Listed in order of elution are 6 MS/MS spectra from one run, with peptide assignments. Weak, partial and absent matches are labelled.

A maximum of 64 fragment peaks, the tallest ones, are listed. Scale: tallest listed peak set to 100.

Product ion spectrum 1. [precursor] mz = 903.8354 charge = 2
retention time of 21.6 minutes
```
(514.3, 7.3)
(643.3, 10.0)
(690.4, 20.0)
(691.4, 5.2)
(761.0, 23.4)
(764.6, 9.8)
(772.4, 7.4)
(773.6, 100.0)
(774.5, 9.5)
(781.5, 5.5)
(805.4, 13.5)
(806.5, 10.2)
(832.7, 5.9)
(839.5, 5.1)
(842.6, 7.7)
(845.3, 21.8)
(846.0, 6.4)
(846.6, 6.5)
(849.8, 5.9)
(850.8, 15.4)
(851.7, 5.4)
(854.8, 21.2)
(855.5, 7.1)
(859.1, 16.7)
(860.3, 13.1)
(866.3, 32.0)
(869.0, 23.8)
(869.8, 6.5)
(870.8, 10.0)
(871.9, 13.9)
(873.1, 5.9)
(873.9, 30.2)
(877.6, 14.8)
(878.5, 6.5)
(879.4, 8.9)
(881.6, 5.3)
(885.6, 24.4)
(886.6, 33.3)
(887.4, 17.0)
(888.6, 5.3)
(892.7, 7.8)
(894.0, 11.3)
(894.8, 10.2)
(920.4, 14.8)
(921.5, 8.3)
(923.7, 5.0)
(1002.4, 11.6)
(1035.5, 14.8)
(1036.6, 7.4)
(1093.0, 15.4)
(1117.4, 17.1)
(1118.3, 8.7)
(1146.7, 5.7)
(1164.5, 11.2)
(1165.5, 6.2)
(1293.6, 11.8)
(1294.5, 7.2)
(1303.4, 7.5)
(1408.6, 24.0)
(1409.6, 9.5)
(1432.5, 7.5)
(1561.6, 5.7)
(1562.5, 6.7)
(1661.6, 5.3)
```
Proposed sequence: SC(+71.04)HDEEDDDGEEEVK (prob. 90%)
Cleavages seen: 11 of 14
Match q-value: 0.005
From protein: Ryanodine receptor 2 (Ryr2, E9Q401)
Protein's organism: Mus musculus
Annotated peaks:
```
(514.3, 7.3) <b4+>
(643.3, 10.0) <b5+>
(690.4, 20.0) <y6+>
(691.4, 5.2) <y6+ isotope>
(761.0, 23.4) <none>
(764.6, 9.8) <none>
(772.4, 7.4) <b6+>
(773.6, 100.0) <y13++>
(774.5, 9.5) <none>
(781.5, 5.5) <none>
(805.4, 13.5) <y7+>
(806.5, 10.2) <none>
(832.7, 5.9) <none>
(839.5, 5.1) <none>
(842.6, 7.7) <none>
(845.3, 21.8) <none>
(846.0, 6.4) <none>
(846.6, 6.5) <none>
(849.8, 5.9) <none>
(850.8, 15.4) <none>
(851.7, 5.4) <none>
(854.8, 21.2) <none>
(855.5, 7.1) <none>
(859.1, 16.7) <none>
(860.3, 13.1) <none>
(866.3, 32.0) <none>
(869.0, 23.8) <none>
(869.8, 6.5) <none>
(870.8, 10.0) <none>
(871.9, 13.9) <none>
(873.1, 5.9) <none>
(873.9, 30.2) <none>
(877.6, 14.8) <none>
(878.5, 6.5) <none>
(879.4, 8.9) <none>
(881.6, 5.3) <none>
(885.6, 24.4) <none>
(886.6, 33.3) <none>
(887.4, 17.0) <none>
(888.6, 5.3) <none>
(892.7, 7.8) <none>
(894.0, 11.3) <none>
(894.8, 10.2) <none>
(920.4, 14.8) <y8+>
(921.5, 8.3) <y8+ isotope>
(923.7, 5.0) <none>
(1002.4, 11.6) <b8+>
(1035.5, 14.8) <y9+>
(1036.6, 7.4) <y9+ isotope>
(1093.0, 15.4) <none>
(1117.4, 17.1) <b9+>
(1118.3, 8.7) <b9+ isotope>
(1146.7, 5.7) <none>
(1164.5, 11.2) <y10+>
(1165.5, 6.2) <y10+ isotope>
(1293.6, 11.8) <y11+>
(1294.5, 7.2) <y11+ isotope>
(1303.4, 7.5) <b11+>
(1408.6, 24.0) <y12+>
(1409.6, 9.5) <y12+ isotope>
(1432.5, 7.5) <b12+>
(1561.6, 5.7) <b13+>
(1562.5, 6.7) <b13+ isotope>
(1661.6, 5.3) <none>
```

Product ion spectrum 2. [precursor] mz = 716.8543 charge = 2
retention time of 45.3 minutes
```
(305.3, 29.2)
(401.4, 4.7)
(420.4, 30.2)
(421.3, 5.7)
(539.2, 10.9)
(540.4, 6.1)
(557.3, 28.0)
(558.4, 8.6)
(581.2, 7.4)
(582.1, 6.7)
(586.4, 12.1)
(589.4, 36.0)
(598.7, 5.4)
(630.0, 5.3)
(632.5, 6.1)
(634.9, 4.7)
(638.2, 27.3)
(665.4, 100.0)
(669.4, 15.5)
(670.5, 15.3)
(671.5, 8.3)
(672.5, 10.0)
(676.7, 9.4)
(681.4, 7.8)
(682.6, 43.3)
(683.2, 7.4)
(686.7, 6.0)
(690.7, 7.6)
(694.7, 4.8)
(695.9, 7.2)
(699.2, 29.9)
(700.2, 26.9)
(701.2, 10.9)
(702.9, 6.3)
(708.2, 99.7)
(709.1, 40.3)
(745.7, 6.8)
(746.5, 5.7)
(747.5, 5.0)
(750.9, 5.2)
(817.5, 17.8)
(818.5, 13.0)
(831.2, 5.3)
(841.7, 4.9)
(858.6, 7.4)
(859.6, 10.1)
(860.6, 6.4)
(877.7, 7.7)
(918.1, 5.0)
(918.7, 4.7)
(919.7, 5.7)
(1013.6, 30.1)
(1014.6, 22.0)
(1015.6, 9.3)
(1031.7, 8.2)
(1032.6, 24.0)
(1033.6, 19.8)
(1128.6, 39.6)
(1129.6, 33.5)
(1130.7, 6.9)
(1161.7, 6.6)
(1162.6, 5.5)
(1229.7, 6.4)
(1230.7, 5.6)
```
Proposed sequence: ASLENTFIHN(+0.98)TGK (prob. 99%)
Cleavages seen: 10 of 12
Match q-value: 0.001
From protein: Receptor-type tyrosine-protein phosphatase zeta (Ptprz1, B9EKR1)
Protein's organism: Mus musculus
Annotated peaks:
```
(305.3, 29.2) <y3+>
(401.4, 4.7) <b4+>
(420.4, 30.2) <y4+>
(421.3, 5.7) <y4+ isotope>
(539.2, 10.9) <none>
(540.4, 6.1) <none>
(557.3, 28.0) <y5+>
(558.4, 8.6) <y5+ isotope>
(581.2, 7.4) <none>
(582.1, 6.7) <none>
(586.4, 12.1) <none>
(589.4, 36.0) <none>
(598.7, 5.4) <none>
(630.0, 5.3) <none>
(632.5, 6.1) <none>
(634.9, 4.7) <none>
(638.2, 27.3) <y11++>
(665.4, 100.0) <none>
(669.4, 15.5) <none>
(670.5, 15.3) <y6+>
(671.5, 8.3) <y6+ isotope>
(672.5, 10.0) <y12-H2O++>
(676.7, 9.4) <none>
(681.4, 7.8) <y12++>
(682.6, 43.3) <none>
(683.2, 7.4) <none>
(686.7, 6.0) <none>
(690.7, 7.6) <none>
(694.7, 4.8) <none>
(695.9, 7.2) <none>
(699.2, 29.9) <none>
(700.2, 26.9) <none>
(701.2, 10.9) <none>
(702.9, 6.3) <none>
(708.2, 99.7) <parent-H2O++>
(709.1, 40.3) <none>
(745.7, 6.8) <none>
(746.5, 5.7) <none>
(747.5, 5.0) <none>
(750.9, 5.2) <none>
(817.5, 17.8) <y7+>
(818.5, 13.0) <none>
(831.2, 5.3) <none>
(841.7, 4.9) <none>
(858.6, 7.4) <b8-H2O+>
(859.6, 10.1) <b8-NH3+>
(860.6, 6.4) <b8-NH3+ isotope>
(877.7, 7.7) <none>
(918.1, 5.0) <none>
(918.7, 4.7) <none>
(919.7, 5.7) <none>
(1013.6, 30.1) <b9+>
(1014.6, 22.0) <none>
(1015.6, 9.3) <none>
(1031.7, 8.2) <none>
(1032.6, 24.0) <y9+>
(1033.6, 19.8) <y9+ isotope>
(1128.6, 39.6) <b10+>
(1129.6, 33.5) <b10+ isotope>
(1130.7, 6.9) <none>
(1161.7, 6.6) <y10+>
(1162.6, 5.5) <y10+ isotope>
(1229.7, 6.4) <b11+>
(1230.7, 5.6) <b11+ isotope>
```

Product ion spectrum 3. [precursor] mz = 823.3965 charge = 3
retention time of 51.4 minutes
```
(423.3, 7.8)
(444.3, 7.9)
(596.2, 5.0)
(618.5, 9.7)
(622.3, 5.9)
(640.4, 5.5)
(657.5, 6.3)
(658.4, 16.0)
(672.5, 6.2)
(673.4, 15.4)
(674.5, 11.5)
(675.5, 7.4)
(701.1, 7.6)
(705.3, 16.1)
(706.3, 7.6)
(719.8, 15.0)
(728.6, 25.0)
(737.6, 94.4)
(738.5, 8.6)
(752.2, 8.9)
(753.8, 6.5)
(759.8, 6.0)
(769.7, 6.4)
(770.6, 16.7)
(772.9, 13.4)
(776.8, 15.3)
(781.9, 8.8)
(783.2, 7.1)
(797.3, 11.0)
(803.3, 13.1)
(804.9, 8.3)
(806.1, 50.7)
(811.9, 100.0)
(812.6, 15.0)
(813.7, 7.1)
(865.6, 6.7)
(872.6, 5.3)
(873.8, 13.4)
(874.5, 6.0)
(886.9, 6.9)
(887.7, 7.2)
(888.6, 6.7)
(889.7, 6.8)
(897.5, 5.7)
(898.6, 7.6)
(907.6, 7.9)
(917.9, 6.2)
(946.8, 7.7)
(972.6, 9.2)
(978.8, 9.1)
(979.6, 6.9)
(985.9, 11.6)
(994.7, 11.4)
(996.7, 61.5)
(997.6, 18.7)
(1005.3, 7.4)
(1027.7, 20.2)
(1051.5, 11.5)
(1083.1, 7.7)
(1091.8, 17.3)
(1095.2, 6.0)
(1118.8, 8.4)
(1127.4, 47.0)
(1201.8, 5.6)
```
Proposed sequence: APISLSQDPSPPLNGSTTSC(+71.04)GPDR (prob. 40%)
Annotated peaks:
```
(423.3, 7.8) <none>
(444.3, 7.9) <y4+>
(596.2, 5.0) <none>
(618.5, 9.7) <y5+>
(622.3, 5.9) <none>
(640.4, 5.5) <none>
(657.5, 6.3) <none>
(658.4, 16.0) <none>
(672.5, 6.2) <none>
(673.4, 15.4) <none>
(674.5, 11.5) <none>
(675.5, 7.4) <none>
(701.1, 7.6) <none>
(705.3, 16.1) <y6+>
(706.3, 7.6) <y6+ isotope>
(719.8, 15.0) <none>
(728.6, 25.0) <none>
(737.6, 94.4) <none>
(738.5, 8.6) <none>
(752.2, 8.9) <none>
(753.8, 6.5) <none>
(759.8, 6.0) <none>
(769.7, 6.4) <none>
(770.6, 16.7) <none>
(772.9, 13.4) <none>
(776.8, 15.3) <none>
(781.9, 8.8) <none>
(783.2, 7.1) <none>
(797.3, 11.0) <none>
(803.3, 13.1) <none>
(804.9, 8.3) <none>
(806.1, 50.7) <y7+>
(811.9, 100.0) <none>
(812.6, 15.0) <b8+>
(813.7, 7.1) <b8+ isotope>
(865.6, 6.7) <none>
(872.6, 5.3) <none>
(873.8, 13.4) <b18-H2O++>
(874.5, 6.0) <none>
(886.9, 6.9) <none>
(887.7, 7.2) <none>
(888.6, 6.7) <none>
(889.7, 6.8) <none>
(897.5, 5.7) <none>
(898.6, 7.6) <none>
(907.6, 7.9) <y8+>
(917.9, 6.2) <none>
(946.8, 7.7) <none>
(972.6, 9.2) <none>
(978.8, 9.1) <none>
(979.6, 6.9) <none>
(985.9, 11.6) <none>
(994.7, 11.4) <none>
(996.7, 61.5) <b10+>
(997.6, 18.7) <b10+ isotope>
(1005.3, 7.4) <none>
(1027.7, 20.2) <none>
(1051.5, 11.5) <y10+>
(1083.1, 7.7) <none>
(1091.8, 17.3) <none>
(1095.2, 6.0) <none>
(1118.8, 8.4) <none>
(1127.4, 47.0) <none>
(1201.8, 5.6) <none>
```

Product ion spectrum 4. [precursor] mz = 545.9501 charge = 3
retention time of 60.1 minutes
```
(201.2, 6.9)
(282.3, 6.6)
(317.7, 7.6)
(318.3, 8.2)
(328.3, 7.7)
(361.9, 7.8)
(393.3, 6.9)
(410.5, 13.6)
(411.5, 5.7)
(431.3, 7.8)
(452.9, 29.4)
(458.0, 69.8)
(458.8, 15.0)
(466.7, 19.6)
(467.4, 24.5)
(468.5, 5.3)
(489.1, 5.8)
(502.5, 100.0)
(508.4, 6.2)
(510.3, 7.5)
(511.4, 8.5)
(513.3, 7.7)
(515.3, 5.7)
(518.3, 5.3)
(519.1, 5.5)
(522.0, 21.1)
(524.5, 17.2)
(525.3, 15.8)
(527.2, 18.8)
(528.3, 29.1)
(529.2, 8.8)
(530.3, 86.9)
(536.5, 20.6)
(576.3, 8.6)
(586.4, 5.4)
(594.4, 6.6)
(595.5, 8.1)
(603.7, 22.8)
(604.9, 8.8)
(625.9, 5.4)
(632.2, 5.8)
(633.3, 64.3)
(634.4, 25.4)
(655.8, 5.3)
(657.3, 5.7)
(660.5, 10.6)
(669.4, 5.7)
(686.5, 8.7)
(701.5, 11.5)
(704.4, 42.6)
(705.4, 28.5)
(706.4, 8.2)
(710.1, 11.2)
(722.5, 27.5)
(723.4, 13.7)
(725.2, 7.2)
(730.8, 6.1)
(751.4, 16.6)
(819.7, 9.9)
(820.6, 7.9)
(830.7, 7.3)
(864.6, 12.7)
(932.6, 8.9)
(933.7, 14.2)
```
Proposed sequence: FAVLYQPLAGN(+0.98)DQAK (prob. 80%); or FAVLYQPLAGNDQ(+0.98)AK (prob. 15%)
From protein: Receptor-type tyrosine-protein phosphatase zeta (Ptprz1, B9EKR1)
Protein's organism: Mus musculus
Annotated peaks under the best match:
```
(201.2, 6.9) <none>
(282.3, 6.6) <none>
(317.7, 7.6) <none>
(318.3, 8.2) <b3+>
(328.3, 7.7) <none>
(361.9, 7.8) <none>
(393.3, 6.9) <none>
(410.5, 13.6) <b7++>
(411.5, 5.7) <none>
(431.3, 7.8) <b4+>
(452.9, 29.4) <none>
(458.0, 69.8) <y9++>
(458.8, 15.0) <none>
(466.7, 19.6) <b8++>
(467.4, 24.5) <none>
(468.5, 5.3) <none>
(489.1, 5.8) <none>
(502.5, 100.0) <b9++>
(508.4, 6.2) <none>
(510.3, 7.5) <none>
(511.4, 8.5) <none>
(513.3, 7.7) <none>
(515.3, 5.7) <none>
(518.3, 5.3) <none>
(519.1, 5.5) <none>
(522.0, 21.1) <y10++ or b10-H2O++>
(524.5, 17.2) <none>
(525.3, 15.8) <none>
(527.2, 18.8) <none>
(528.3, 29.1) <none>
(529.2, 8.8) <none>
(530.3, 86.9) <none>
(536.5, 20.6) <none>
(576.3, 8.6) <y5+>
(586.4, 5.4) <none>
(594.4, 6.6) <b5+>
(595.5, 8.1) <none>
(603.7, 22.8) <y11++>
(604.9, 8.8) <none>
(625.9, 5.4) <none>
(632.2, 5.8) <none>
(633.3, 64.3) <y6+>
(634.4, 25.4) <y6+ isotope>
(655.8, 5.3) <none>
(657.3, 5.7) <none>
(660.5, 10.6) <none>
(669.4, 5.7) <none>
(686.5, 8.7) <none>
(701.5, 11.5) <none>
(704.4, 42.6) <y7+>
(705.4, 28.5) <none>
(706.4, 8.2) <none>
(710.1, 11.2) <none>
(722.5, 27.5) <b6+>
(723.4, 13.7) <b6+ isotope>
(725.2, 7.2) <none>
(730.8, 6.1) <none>
(751.4, 16.6) <none>
(819.7, 9.9) <b7+>
(820.6, 7.9) <none>
(830.7, 7.3) <none>
(864.6, 12.7) <none>
(932.6, 8.9) <b8+>
(933.7, 14.2) <none>
```

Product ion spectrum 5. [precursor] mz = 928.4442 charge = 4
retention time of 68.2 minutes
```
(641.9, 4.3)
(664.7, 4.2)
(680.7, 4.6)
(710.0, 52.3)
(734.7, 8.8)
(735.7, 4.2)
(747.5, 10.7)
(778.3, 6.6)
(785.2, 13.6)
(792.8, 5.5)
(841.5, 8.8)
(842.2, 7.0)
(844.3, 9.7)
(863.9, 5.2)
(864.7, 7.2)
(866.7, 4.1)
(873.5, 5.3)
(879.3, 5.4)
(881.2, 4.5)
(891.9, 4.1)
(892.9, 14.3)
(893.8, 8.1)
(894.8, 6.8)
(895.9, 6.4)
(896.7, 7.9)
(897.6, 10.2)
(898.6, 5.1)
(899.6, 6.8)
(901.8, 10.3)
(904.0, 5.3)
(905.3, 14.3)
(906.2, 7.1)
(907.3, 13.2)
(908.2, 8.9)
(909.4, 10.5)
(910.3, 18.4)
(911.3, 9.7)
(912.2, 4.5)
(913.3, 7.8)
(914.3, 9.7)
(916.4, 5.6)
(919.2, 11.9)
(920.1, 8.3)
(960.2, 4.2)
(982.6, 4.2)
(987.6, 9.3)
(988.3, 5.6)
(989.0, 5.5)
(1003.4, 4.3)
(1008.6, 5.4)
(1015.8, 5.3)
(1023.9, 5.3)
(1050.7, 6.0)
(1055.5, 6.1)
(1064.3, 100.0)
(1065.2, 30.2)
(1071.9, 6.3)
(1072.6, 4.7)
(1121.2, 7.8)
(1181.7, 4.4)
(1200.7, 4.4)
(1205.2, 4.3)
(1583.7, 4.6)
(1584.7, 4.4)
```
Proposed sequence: GAGYNVGQSVTFEC(+57.02)LPGYQLTGQPVLTC(+57.02)QHGTNR as its M+1 isotope (prob. 55%); or GAGYNVGQSVTFEC(+57.02)LPGYQLTGQPVLTC(+57.02)QHGTN(+0.98)R (prob. 15%)
Annotated peaks under the best match:
```
(641.9, 4.3) <none>
(664.7, 4.2) <none>
(680.7, 4.6) <none>
(710.0, 52.3) <y19+++>
(734.7, 8.8) <y13++>
(735.7, 4.2) <none>
(747.5, 10.7) <b8+ or y20+++>
(778.3, 6.6) <none>
(785.2, 13.6) <y14++>
(792.8, 5.5) <none>
(841.5, 8.8) <y15++>
(842.2, 7.0) <none>
(844.3, 9.7) <none>
(863.9, 5.2) <none>
(864.7, 7.2) <none>
(866.7, 4.1) <none>
(873.5, 5.3) <none>
(879.3, 5.4) <none>
(881.2, 4.5) <none>
(891.9, 4.1) <none>
(892.9, 14.3) <y23+++>
(893.8, 8.1) <none>
(894.8, 6.8) <none>
(895.9, 6.4) <none>
(896.7, 7.9) <none>
(897.6, 10.2) <none>
(898.6, 5.1) <none>
(899.6, 6.8) <none>
(901.8, 10.3) <none>
(904.0, 5.3) <none>
(905.3, 14.3) <a10+ or y16++>
(906.2, 7.1) <none>
(907.3, 13.2) <none>
(908.2, 8.9) <none>
(909.4, 10.5) <none>
(910.3, 18.4) <none>
(911.3, 9.7) <none>
(912.2, 4.5) <none>
(913.3, 7.8) <none>
(914.3, 9.7) <none>
(916.4, 5.6) <b10-NH3+>
(919.2, 11.9) <none>
(920.1, 8.3) <none>
(960.2, 4.2) <none>
(982.6, 4.2) <none>
(987.6, 9.3) <none>
(988.3, 5.6) <none>
(989.0, 5.5) <none>
(1003.4, 4.3) <none>
(1008.6, 5.4) <none>
(1015.8, 5.3) <none>
(1023.9, 5.3) <none>
(1050.7, 6.0) <none>
(1055.5, 6.1) <none>
(1064.3, 100.0) <y19++>
(1065.2, 30.2) <none>
(1071.9, 6.3) <none>
(1072.6, 4.7) <none>
(1121.2, 7.8) <none>
(1181.7, 4.4) <b12+>
(1200.7, 4.4) <y21++>
(1205.2, 4.3) <none>
(1583.7, 4.6) <b15+>
(1584.7, 4.4) <b15+ isotope>
```

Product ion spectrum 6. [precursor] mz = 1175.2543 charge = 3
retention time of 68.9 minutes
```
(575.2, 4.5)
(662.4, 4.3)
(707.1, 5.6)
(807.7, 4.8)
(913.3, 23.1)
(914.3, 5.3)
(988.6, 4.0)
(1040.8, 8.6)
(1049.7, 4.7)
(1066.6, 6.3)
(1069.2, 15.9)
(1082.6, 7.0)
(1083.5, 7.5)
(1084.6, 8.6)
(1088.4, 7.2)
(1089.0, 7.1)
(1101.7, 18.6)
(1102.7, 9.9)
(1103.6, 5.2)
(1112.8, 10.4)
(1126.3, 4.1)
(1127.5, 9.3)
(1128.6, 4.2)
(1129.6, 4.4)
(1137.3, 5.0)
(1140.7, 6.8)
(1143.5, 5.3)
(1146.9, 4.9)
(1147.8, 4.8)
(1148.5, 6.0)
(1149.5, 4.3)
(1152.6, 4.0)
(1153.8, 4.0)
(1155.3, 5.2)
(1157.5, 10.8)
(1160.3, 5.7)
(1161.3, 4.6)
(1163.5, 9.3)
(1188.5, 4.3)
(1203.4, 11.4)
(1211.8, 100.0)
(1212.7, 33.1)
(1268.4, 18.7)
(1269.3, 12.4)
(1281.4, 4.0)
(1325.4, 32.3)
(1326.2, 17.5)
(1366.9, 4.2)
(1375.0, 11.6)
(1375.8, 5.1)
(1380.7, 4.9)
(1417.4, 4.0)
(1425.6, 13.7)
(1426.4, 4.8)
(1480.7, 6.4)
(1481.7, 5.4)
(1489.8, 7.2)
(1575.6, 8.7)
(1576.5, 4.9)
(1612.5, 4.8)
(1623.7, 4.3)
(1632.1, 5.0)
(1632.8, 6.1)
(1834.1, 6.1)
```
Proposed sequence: LFLGDQTVNLPTSGPGTPDSIEGVSQ(+0.98)HLSPESSR (prob. 50%); or LFLGDQTVNLPTSGPGTPDSIEGVSQHLSPESSR as its M+1 isotope (prob. 35%)
From protein: Bridge-like lipid transfer protein family member 1 (Bltp1, A2AAE1)
Protein's organism: Mus musculus
Annotated peaks under the best match:
```
(575.2, 4.5) <y5+>
(662.4, 4.3) <y6+>
(707.1, 5.6) <none>
(807.7, 4.8) <none>
(913.3, 23.1) <y17++>
(914.3, 5.3) <none>
(988.6, 4.0) <b9+>
(1040.8, 8.6) <y20++>
(1049.7, 4.7) <none>
(1066.6, 6.3) <none>
(1069.2, 15.9) <none>
(1082.6, 7.0) <none>
(1083.5, 7.5) <b10-H2O+>
(1084.6, 8.6) <b10-NH3+>
(1088.4, 7.2) <none>
(1089.0, 7.1) <none>
(1101.7, 18.6) <b10+>
(1102.7, 9.9) <b10+ isotope>
(1103.6, 5.2) <none>
(1112.8, 10.4) <y22++>
(1126.3, 4.1) <none>
(1127.5, 9.3) <none>
(1128.6, 4.2) <none>
(1129.6, 4.4) <none>
(1137.3, 5.0) <none>
(1140.7, 6.8) <none>
(1143.5, 5.3) <none>
(1146.9, 4.9) <none>
(1147.8, 4.8) <none>
(1148.5, 6.0) <none>
(1149.5, 4.3) <none>
(1152.6, 4.0) <none>
(1153.8, 4.0) <none>
(1155.3, 5.2) <none>
(1157.5, 10.8) <none>
(1160.3, 5.7) <none>
(1161.3, 4.6) <none>
(1163.5, 9.3) <y23++>
(1188.5, 4.3) <none>
(1203.4, 11.4) <y24-H2O++ or y24-NH3++>
(1211.8, 100.0) <y24++>
(1212.7, 33.1) <none>
(1268.4, 18.7) <y25++>
(1269.3, 12.4) <none>
(1281.4, 4.0) <none>
(1325.4, 32.3) <y26++>
(1326.2, 17.5) <none>
(1366.9, 4.2) <none>
(1375.0, 11.6) <y27++ or b27++>
(1375.8, 5.1) <none>
(1380.7, 4.9) <none>
(1417.4, 4.0) <none>
(1425.6, 13.7) <y28++ or b14-H2O+>
(1426.4, 4.8) <none>
(1480.7, 6.4) <none>
(1481.7, 5.4) <none>
(1489.8, 7.2) <y29++>
(1575.6, 8.7) <y31++>
(1576.5, 4.9) <none>
(1612.5, 4.8) <none>
(1623.7, 4.3) <none>
(1632.1, 5.0) <none>
(1632.8, 6.1) <none>
(1834.1, 6.1) <none>
```

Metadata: The sample was obtained from Mus musculus. Tissue protein extracts separated by SDS-PAGE (65 µg), gel slices digested in-gel with trypsin; phosphopeptides enriched by SCX fractionation and IMAC; LC-MS/MS on LTQ-Velos-Orbitrap. Recorded for this sample: run type: fraction series; material: brain; extract: whole proteome, in-gel tryptic digest; fraction: 1. Digestion protease: trypsin. Which fragmentation method? CID. Fragments were measured at unit resolution, so match them within 0.5 m/z.